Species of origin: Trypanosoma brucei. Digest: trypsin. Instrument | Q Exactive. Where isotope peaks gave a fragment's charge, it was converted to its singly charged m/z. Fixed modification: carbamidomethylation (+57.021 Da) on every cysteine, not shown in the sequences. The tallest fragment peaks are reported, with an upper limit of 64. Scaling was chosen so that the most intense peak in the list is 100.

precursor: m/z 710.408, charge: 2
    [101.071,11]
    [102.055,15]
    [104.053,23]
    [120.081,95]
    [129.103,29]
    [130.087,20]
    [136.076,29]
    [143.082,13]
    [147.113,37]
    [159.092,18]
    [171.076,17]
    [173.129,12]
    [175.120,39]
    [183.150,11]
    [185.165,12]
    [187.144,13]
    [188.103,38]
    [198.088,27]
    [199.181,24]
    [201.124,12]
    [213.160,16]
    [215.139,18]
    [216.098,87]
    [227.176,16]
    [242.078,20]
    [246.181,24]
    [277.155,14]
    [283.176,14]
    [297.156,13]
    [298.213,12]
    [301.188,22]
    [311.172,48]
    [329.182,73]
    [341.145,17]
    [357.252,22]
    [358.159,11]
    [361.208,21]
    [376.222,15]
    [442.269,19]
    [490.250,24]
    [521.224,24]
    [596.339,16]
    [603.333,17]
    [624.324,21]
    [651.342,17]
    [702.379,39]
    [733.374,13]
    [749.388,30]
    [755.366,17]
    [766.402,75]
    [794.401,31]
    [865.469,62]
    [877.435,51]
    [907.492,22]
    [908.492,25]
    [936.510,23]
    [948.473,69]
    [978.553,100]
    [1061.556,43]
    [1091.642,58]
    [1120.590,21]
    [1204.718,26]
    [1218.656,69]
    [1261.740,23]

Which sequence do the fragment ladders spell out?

The precursor is at m/z 710.408, its charge is 2+, and its neutral mass is 1418.801 Da.

y series, C-terminal residue first, counted from water plus a proton (19.018):
y1 147.113: +128.095 = K
y2 246.181: +99.068 = V
y3 361.208: +115.027 = D
y4 490.250: +129.042 = E
y5 603.333: +113.083 = L/I
y6 766.402: +163.069 = Y
y7 865.469: +99.067 = V
y8 978.553: +113.084 = L/I
y9 1091.642: +113.089 = L/I
y10 1204.718: +113.076 = L/I
From the last y ion up to MH+: 215.09 = possibly N + T, or Q + S (order not shown)

b series, reading in from the N-terminus, initial value a proton (1.007):
b2 216.098: +215.091 = possibly N + T, or Q + S (order not shown)
b3 329.182: +113.084 = L/I
b4 442.269: +113.087 = L/I

These steps get as far as [gap 215.091]LLLVYLEDVK, leaving the gaps open. Read L as L or I.

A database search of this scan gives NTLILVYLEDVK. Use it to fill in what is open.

- NT: calculated 215.091, observed 215.091
Peptide mass: 1418.802 Da (calculated).

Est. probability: 99%
Matched peaks: 102.055: imm E, 129.103: y1-H2O, 130.087: y1-NH3, 136.076: imm Y, 147.113: y1, 185.165: internal LV-CO, 187.144: internal TL-CO, 188.103: a2, 198.088: b2-H2O, 199.181: internal LI-CO, 213.160: internal LV, 215.139: internal TL, 216.098: b2, 227.176: internal LI, 246.181: y2, 277.155: internal YL, 301.188: a3, 311.172: b3-H2O, 329.182: b3, 358.159: internal LED, 361.208: y3, 376.222: internal LVY, 442.269: b4, 490.250: y4, 521.224: internal YLED, 603.333: y5, 766.402: y6, 865.469: y7, 978.553: y8, 1091.642: y9, 1204.718: y10